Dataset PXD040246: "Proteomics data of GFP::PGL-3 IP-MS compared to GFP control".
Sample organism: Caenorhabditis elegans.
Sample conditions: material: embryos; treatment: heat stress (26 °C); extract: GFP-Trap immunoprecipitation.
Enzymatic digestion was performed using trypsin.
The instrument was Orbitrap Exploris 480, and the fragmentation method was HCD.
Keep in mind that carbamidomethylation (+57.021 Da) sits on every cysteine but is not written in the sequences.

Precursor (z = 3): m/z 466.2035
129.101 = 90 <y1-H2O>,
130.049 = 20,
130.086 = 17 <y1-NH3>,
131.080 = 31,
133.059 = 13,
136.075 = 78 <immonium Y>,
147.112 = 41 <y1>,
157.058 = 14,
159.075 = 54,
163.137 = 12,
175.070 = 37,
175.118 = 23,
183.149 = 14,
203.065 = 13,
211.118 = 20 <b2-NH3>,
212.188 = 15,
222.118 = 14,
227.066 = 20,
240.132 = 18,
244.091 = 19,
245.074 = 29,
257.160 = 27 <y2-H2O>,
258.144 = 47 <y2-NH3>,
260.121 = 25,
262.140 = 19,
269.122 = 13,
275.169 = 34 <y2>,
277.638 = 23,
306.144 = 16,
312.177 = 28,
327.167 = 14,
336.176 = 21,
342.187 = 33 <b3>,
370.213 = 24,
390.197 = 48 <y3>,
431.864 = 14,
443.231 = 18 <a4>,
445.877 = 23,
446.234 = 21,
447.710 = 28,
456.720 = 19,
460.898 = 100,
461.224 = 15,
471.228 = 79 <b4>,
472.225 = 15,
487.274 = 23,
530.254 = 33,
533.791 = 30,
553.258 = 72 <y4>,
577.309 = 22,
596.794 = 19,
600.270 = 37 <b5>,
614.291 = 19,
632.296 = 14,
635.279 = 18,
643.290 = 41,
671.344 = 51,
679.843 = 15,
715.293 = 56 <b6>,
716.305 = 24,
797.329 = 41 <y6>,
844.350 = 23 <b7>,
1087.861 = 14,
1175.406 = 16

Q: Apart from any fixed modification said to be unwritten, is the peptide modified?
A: No reportable modification.

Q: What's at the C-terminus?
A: It is lysine (K).

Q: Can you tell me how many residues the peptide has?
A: A total of 11 residues.

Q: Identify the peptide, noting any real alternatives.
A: ARNEEDEYDQK
Match probability: 0.99
Could also be: none in contention

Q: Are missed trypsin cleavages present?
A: 1 (after R2).

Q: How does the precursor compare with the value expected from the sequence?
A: Against the calculated m/z of 466.2040, the error is -1.1 ppm.